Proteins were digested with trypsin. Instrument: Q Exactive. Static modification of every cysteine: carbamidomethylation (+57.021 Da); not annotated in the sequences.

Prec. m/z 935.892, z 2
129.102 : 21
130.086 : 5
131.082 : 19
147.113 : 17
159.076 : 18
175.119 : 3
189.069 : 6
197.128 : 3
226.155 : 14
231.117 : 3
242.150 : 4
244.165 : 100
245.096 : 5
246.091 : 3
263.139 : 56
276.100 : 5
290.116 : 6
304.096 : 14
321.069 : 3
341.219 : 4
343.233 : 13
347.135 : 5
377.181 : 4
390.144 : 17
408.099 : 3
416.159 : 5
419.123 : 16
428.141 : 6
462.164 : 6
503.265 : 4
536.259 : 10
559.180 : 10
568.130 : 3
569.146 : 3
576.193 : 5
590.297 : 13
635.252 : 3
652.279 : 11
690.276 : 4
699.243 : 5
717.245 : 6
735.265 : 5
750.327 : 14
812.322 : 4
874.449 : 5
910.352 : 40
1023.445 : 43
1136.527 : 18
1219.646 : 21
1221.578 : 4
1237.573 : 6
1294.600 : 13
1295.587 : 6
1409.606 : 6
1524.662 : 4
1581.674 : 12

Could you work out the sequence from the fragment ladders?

Precursor m/z 935.892, charge 2+, neutral mass 1869.769 Da.

y ions read from the C-terminal end; the starting point is water plus a proton (19.018):
y1 147.113: +128.095 = K
y2 244.165: +97.052 = P
y3 343.233: +99.068 = V
y4 503.265: +160.032 = C(+57.02)
y5 590.297: +87.032 = S
y6 750.327: +160.030 = C(+57.02)
y7 910.352: +160.025 = C(+57.02)
y8 1023.445: +113.093 = L/I
y9 1136.527: +113.082 = L/I
y10 1237.573: +101.046 = T
y11 1294.600: +57.027 = G
y13 1524.662: +230.062 = maybe D + D
y14 1581.674: +57.012 = G
Last y -> MH+ (whole peptide): 289.10 = a stretch of undetermined residues

b ladder, read from the N-terminal end, beginning with a proton (1.007):
b2 159.076: +158.069 = a gap that fits A + S, or G + T (order open)
b3 290.116: +131.040 = M
b4 347.135: +57.019 = G
b5 462.164: +115.029 = D
b? 735.265: +273.101 = a gap that fits C(+57.02) + L/I, or S + W (order open)

From b 462.164, y 1294.600 and the neutral mass: 115.02 = D

From these steps alone: [158.069 Da]MGDDGTLLCCSCVPK. L = Leu or Ile.

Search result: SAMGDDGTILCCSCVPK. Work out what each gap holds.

Gap 158.069 -> SA (158.069)
Peptide mass: 1869.773 Da (calculated).

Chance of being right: 99%
Ion assignments:
- y1, 147.11
- y2, 244.17
- y3, 343.23
- y4, 503.27
- y5, 590.30
- y6, 750.33
- y7, 910.35
- y8, 1023.45
- y9, 1136.53
- y10, 1237.57
- y11, 1294.60
- y12, 1409.61
- y13, 1524.66
- y14, 1581.67
- b2, 159.08
- b3, 290.12
- b4, 347.14
- b5, 462.16
- b8, 735.27
- y1-H2O, 129.10
- y1-NH3, 130.09
- y2-H2O, 226.16
- b6-H2O, 559.18
- b8-H2O, 717.25
- a2, 131.08
- int(MG), 189.07
- int(VP), 197.13
- int(MGD), 304.10
- int(CC), 321.07
- int(CCS), 408.10
- int(MGDD), 419.12
- int(CCSC), 568.13